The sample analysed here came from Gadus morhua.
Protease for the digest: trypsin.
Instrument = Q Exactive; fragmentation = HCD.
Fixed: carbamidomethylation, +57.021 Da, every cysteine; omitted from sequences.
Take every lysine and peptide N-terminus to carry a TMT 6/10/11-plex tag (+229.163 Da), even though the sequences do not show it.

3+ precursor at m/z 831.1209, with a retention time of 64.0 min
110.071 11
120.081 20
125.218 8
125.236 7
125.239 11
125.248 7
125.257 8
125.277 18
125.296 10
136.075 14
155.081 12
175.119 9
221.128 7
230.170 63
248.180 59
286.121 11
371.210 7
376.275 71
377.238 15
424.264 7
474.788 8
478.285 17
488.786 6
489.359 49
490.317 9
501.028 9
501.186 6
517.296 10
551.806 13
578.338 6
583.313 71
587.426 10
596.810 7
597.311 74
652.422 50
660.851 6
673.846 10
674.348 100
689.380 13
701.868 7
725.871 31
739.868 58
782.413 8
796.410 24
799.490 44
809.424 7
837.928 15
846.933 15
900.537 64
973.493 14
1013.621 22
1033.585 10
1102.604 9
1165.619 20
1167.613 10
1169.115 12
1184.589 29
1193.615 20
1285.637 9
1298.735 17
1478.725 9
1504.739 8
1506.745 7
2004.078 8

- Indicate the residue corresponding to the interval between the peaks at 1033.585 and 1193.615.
  Gap 160.030: cysteine (C) with carbamidomethylation, residue mass 160.031.

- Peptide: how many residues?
  Residues: 15.

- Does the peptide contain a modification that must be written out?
  The answer is no.

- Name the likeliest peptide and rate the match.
  KQCTGCPGMITFYIK
ID confidence: very strong
Other candidates: none in contention

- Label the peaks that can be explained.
  y1 at 376.275, y2 at 489.359, y3 at 652.422, y4 at 799.490, y5 at 900.537, y6 at 1013.621, y9 at 1298.735, b1 at 587.426, b4 2+ at 488.786, b5 at 1033.585, b5 2+ at 517.296, b6 at 1193.615, b6 2+ at 597.311, b8 2+ at 674.348, b9 at 1478.725, b9 2+ at 739.868, b10 2+ at 796.410, b11 2+ at 846.933, b11-H2O 2+ at 837.928, a6 at 1165.619, PG internal at 155.081, PGM internal at 286.121, imm. F at 120.081, imm. Y at 136.075, intact tag at 230.170

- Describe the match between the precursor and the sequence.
  The computed m/z is 831.1208; the error is therefore +0.1 ppm.

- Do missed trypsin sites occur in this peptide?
  The sequence shows 1: after K1.

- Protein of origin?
  Cystathionine gamma-lyase (CTH, A0A8C5CJY6), residues 310 to 324.

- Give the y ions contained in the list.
  y1, y2, y3, y4, y5, y6 and y9.